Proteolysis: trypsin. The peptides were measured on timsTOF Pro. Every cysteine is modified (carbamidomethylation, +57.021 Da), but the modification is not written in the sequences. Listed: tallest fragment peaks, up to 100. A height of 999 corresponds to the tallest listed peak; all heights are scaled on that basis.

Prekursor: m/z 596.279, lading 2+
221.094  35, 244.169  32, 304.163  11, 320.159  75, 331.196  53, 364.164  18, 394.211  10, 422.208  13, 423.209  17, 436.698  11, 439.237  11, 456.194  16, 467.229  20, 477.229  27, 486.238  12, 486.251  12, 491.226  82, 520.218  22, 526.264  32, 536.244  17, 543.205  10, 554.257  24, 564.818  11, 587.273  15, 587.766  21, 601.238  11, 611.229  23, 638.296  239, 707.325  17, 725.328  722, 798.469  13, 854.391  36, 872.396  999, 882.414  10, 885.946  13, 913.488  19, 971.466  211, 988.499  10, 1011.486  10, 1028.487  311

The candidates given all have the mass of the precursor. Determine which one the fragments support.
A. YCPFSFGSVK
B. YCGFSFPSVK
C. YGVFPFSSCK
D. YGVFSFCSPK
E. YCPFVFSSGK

YGVFSFCSPK, candidate D.

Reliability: secure, 99%
Peak assignments: 221.09 [b2] | 244.17 [y2] | 304.16 [int GVF] | 320.16 [b3] | 331.20 [y3] | 436.70 [y7^2+] | 439.24 [a4] | 467.23 [b4] | 477.23 [y8-H2O^2+] | 486.24 [y8^2+] | 491.23 [y4] | 526.26 [a5] | 536.24 [b5-H2O] | 554.26 [b5] | 587.27 [precursor-H2O^2+] | 587.77 [precursor-NH3^2+] | 638.30 [y5] | 707.33 [y6-H2O] | 725.33 [y6] | 854.39 [y7-H2O] | 872.40 [y7] | 971.47 [y8] | 1028.49 [y9]